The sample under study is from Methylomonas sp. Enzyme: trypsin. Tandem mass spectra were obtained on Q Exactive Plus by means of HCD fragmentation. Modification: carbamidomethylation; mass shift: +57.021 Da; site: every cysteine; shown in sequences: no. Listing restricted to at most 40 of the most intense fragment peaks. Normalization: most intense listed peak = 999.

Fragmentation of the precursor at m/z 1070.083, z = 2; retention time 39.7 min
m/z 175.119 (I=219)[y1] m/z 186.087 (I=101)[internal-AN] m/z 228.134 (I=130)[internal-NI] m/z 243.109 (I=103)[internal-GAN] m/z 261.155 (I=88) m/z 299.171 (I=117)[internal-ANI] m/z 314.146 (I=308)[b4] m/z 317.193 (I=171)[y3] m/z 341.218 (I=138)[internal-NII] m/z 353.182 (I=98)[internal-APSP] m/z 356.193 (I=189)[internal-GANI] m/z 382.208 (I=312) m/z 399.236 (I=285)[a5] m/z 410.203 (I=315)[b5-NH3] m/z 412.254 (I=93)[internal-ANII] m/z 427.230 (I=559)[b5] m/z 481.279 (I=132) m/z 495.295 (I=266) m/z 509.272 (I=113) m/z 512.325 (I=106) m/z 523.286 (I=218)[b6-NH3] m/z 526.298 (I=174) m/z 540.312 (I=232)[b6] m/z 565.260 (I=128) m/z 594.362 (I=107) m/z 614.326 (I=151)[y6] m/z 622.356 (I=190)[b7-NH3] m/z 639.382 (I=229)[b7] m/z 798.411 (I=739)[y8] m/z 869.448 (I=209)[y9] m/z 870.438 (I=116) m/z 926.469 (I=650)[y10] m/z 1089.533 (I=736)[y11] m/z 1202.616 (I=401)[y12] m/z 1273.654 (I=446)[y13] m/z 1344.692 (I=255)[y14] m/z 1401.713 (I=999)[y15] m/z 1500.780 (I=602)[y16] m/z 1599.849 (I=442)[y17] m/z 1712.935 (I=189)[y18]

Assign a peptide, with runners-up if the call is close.
1) AGANIIVVGAAIYGAPSPAEAAR [0.99]